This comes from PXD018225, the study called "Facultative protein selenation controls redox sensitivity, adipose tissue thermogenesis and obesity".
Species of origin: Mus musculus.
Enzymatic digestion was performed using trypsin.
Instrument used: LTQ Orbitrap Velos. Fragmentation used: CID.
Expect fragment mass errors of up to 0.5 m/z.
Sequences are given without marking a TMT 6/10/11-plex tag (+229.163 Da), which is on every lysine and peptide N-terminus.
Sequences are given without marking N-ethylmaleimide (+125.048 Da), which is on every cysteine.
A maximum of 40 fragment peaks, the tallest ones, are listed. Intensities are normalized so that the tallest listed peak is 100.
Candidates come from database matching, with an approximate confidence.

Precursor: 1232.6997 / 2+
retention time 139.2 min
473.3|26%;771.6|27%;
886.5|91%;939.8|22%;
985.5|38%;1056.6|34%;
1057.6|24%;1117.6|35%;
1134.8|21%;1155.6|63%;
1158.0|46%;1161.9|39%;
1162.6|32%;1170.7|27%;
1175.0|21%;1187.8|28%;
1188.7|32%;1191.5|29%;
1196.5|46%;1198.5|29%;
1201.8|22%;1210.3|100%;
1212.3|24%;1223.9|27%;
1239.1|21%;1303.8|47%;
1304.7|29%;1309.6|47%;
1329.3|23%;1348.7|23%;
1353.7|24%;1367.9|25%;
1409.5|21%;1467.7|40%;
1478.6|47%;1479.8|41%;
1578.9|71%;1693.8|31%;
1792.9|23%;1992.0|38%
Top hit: NQTVVDVAVLTSFLQDEK 90%
Modified residues: only the fixed ones; Precursor mass error: +9.0 ppm; Backbone bonds with an ion: 7 of 17; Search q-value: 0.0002; Taxon: Mus musculus
Annotation:
473.3|26% "n/a";771.6|27% "b5+";
886.5|91% "b6+";939.8|22% "n/a";
985.5|38% "b7+";1056.6|34% "b8+";
1057.6|24% "b8+ M+1";1117.6|35% "n/a";
1134.8|21% "n/a";1155.6|63% "b9+";
1158.0|46% "n/a";1161.9|39% "n/a";
1162.6|32% "n/a";1170.7|27% "n/a";
1175.0|21% "n/a";1187.8|28% "n/a";
1188.7|32% "n/a";1191.5|29% "n/a";
1196.5|46% "y8+";1198.5|29% "n/a";
1201.8|22% "n/a";1210.3|100% "n/a";
1212.3|24% "n/a";1223.9|27% "prec-H2O++";
1239.1|21% "n/a";1303.8|47% "n/a";
1304.7|29% "n/a";1309.6|47% "y9+";
1329.3|23% "n/a";1348.7|23% "n/a";
1353.7|24% "n/a";1367.9|25% "n/a";
1409.5|21% "n/a";1467.7|40% "n/a";
1478.6|47% "n/a";1479.8|41% "y11+";
1578.9|71% "y12+";1693.8|31% "y13+";
1792.9|23% "y14+";1992.0|38% "n/a"